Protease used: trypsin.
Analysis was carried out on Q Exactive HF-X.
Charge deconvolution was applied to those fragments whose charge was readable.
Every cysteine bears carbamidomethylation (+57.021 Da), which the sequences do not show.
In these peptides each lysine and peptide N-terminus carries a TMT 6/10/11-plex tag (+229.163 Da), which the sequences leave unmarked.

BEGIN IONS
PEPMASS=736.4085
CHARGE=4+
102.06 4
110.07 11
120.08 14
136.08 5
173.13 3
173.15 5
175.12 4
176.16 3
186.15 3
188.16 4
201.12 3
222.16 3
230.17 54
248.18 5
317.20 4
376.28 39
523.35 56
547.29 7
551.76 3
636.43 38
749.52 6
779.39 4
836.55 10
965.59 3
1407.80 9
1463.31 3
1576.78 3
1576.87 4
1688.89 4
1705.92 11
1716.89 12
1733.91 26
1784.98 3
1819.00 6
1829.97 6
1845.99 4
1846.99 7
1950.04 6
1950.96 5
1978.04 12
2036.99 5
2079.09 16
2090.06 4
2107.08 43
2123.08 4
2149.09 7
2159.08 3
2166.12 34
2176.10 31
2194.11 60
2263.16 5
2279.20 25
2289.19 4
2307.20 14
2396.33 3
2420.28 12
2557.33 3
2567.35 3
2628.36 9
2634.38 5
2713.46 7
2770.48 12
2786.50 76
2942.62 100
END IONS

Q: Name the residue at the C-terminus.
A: Lysine, written K.

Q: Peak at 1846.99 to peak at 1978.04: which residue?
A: Gap 131.05: methionine (M), residue mass 131.04.

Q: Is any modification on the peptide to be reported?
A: No modifications to list.

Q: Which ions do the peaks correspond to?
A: {"Imm-E": 102.06, "Imm-F": 120.08, "int. SI-CO": 173.13, "int. SI": 201.12, "tag ion": 230.17, "b1": 317.20, "y1": 376.28, "y2": 523.35, "b3": 547.29, "y3": 636.43, "y4": 749.52, "y5": 836.55, "y6": 965.59, "a12": 1705.92, "b12-NH3": 1716.89, "b12": 1733.91, "a13": 1819.00, "b13-NH3": 1829.97, "b13": 1846.99, "a14": 1950.04, "b14": 1978.04, "a15": 2079.09, "b15-NH3": 2090.06, "b15": 2107.08, "a16": 2166.12, "b16-H2O": 2176.10, "b16": 2194.11, "a17": 2279.20, "b17-H2O": 2289.19, "b17": 2307.20, "y17": 2396.33, "b18": 2420.28, "b19": 2567.35, "precursor": 2942.62}

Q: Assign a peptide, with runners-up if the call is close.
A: STESSSGPKREEIMESILFK, very high, 99%

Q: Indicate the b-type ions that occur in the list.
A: b1, b3, b12, b13, b14, b15, b16, b17, b18 and b19.

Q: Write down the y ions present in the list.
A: y1, y2, y3, y4, y5, y6 and y17.